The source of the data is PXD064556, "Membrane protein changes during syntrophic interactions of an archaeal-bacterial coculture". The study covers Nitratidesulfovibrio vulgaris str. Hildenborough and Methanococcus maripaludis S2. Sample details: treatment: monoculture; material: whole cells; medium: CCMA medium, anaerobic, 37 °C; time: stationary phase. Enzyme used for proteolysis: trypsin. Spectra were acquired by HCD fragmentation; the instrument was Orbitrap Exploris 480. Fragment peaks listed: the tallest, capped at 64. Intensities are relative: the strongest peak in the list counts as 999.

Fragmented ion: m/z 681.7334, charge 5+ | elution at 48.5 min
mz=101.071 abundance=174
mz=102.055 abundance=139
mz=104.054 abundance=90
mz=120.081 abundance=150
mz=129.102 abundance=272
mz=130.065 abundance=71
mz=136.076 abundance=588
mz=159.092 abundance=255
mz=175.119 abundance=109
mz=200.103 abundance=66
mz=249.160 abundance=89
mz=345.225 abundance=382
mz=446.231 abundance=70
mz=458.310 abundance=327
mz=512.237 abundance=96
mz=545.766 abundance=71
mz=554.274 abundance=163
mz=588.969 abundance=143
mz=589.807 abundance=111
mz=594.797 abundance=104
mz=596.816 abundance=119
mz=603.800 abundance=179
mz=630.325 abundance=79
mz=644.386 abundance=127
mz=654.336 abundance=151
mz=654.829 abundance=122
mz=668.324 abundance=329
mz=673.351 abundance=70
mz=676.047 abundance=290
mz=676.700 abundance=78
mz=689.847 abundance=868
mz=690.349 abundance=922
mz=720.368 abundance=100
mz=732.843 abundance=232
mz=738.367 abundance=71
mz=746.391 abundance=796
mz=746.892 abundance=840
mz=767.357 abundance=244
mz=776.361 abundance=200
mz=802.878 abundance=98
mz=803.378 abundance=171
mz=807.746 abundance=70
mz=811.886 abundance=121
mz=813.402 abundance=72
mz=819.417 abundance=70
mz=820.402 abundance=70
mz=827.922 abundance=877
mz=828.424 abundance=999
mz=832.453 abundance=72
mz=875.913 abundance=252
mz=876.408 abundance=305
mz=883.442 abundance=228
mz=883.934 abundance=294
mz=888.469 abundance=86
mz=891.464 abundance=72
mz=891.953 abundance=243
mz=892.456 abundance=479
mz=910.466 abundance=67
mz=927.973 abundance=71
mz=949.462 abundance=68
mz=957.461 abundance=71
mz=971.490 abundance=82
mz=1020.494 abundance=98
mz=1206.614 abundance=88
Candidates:
  MKDRNVFESVEESAQYIADRDYNWLIGR: confident, 99%
Mods: none
Error: +1.5 ppm
Share of listed intensity explained: 80%
From protein: Conserved archaeal protein (MMP0141, Q6M0X7)
Measured neutral mass: 3403.631 Da
Fragment annotation:
mz=101.071 abundance=174 annotation=imm(Q)
mz=102.055 abundance=139 annotation=imm(E)
mz=104.054 abundance=90 annotation=imm(M)
mz=120.081 abundance=150 annotation=imm(F)
mz=129.102 abundance=272 annotation=unknown
mz=130.065 abundance=71 annotation=unknown
mz=136.076 abundance=588 annotation=imm(Y)
mz=159.092 abundance=255 annotation=imm(W)
mz=175.119 abundance=109 annotation=y1
mz=200.103 abundance=66 annotation=int(AQ)
mz=249.160 abundance=89 annotation=unknown
mz=345.225 abundance=382 annotation=y3
mz=446.231 abundance=70 annotation=b7²⁺
mz=458.310 abundance=327 annotation=y4
mz=512.237 abundance=96 annotation=unknown
mz=545.766 abundance=71 annotation=unknown
mz=554.274 abundance=163 annotation=b9²⁺
mz=588.969 abundance=143 annotation=unknown
mz=589.807 abundance=111 annotation=unknown
mz=594.797 abundance=104 annotation=b10-H2O²⁺
mz=596.816 abundance=119 annotation=y9²⁺
mz=603.800 abundance=179 annotation=b10²⁺
mz=630.325 abundance=79 annotation=unknown
mz=644.386 abundance=127 annotation=y5
mz=654.336 abundance=151 annotation=y10²⁺
mz=654.829 abundance=122 annotation=unknown
mz=668.324 abundance=329 annotation=b11²⁺
mz=673.351 abundance=70 annotation=unknown
mz=676.047 abundance=290 annotation=unknown
mz=676.700 abundance=78 annotation=unknown
mz=689.847 abundance=868 annotation=y11²⁺
mz=690.349 abundance=922 annotation=y11²⁺ isotope
mz=720.368 abundance=100 annotation=unknown
mz=732.843 abundance=232 annotation=b12²⁺
mz=738.367 abundance=71 annotation=unknown
mz=746.391 abundance=796 annotation=y12²⁺
mz=746.892 abundance=840 annotation=y12²⁺ isotope
mz=767.357 abundance=244 annotation=b13-H2O²⁺
mz=776.361 abundance=200 annotation=b13²⁺
mz=802.878 abundance=98 annotation=b14-H2O²⁺
mz=803.378 abundance=171 annotation=b14-H2O²⁺ isotope
mz=807.746 abundance=70 annotation=unknown
mz=811.886 abundance=121 annotation=b14²⁺
mz=813.402 abundance=72 annotation=unknown
mz=819.417 abundance=70 annotation=y13-NH3²⁺
mz=820.402 abundance=70 annotation=unknown
mz=827.922 abundance=877 annotation=y13²⁺
mz=828.424 abundance=999 annotation=y13²⁺ isotope
mz=832.453 abundance=72 annotation=unknown
mz=875.913 abundance=252 annotation=b15²⁺
mz=876.408 abundance=305 annotation=b15²⁺ isotope
mz=883.442 abundance=228 annotation=y14-NH3²⁺
mz=883.934 abundance=294 annotation=unknown
mz=888.469 abundance=86 annotation=unknown
mz=891.464 abundance=72 annotation=unknown
mz=891.953 abundance=243 annotation=y14²⁺
mz=892.456 abundance=479 annotation=y14²⁺ isotope
mz=910.466 abundance=67 annotation=unknown
mz=927.973 abundance=71 annotation=unknown
mz=949.462 abundance=68 annotation=unknown
mz=957.461 abundance=71 annotation=unknown
mz=971.490 abundance=82 annotation=unknown
mz=1020.494 abundance=98 annotation=b8
mz=1206.614 abundance=88 annotation=unknown